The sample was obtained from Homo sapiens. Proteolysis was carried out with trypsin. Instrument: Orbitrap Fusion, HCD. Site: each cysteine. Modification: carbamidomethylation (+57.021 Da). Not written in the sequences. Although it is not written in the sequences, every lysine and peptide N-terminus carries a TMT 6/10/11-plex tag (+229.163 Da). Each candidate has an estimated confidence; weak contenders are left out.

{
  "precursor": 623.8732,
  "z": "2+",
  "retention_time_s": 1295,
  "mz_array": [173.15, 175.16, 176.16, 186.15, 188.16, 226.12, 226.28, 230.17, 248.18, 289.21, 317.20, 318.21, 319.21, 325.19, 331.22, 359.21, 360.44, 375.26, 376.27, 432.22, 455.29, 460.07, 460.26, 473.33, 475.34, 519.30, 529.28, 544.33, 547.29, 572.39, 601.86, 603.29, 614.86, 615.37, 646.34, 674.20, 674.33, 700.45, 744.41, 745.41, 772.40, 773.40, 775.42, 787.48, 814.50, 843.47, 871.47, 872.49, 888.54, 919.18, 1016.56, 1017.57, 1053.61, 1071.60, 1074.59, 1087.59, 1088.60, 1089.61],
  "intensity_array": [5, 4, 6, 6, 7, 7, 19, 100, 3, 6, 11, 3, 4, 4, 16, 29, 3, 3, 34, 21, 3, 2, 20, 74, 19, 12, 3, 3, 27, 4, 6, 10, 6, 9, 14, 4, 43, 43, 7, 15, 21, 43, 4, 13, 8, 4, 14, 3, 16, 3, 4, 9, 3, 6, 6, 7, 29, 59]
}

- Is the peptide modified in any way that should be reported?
  No modification to report.

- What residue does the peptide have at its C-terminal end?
  That is lysine (K).

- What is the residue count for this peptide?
  It contains 7 residues.

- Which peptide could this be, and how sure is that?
  ETSPQVK (strong)

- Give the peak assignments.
  230.17 (tag ion), 325.19 (internal PQV), 331.22 (a1), 359.21 (b1), 376.27 (y1), 460.26 (b2), 475.34 (y2), 519.30 (a3), 529.28 (b3-H2O), 547.29 (b3), 614.86 (parent-H2O(2+)), 615.37 (parent-H2O(2+)+i), 700.45 (y4), 744.41 (a5), 772.40 (b5), 787.48 (y5), 871.47 (b6), 888.54 (y6)

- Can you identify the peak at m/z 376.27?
  m/z 376.27: y1, the last residue (K), charge 1+.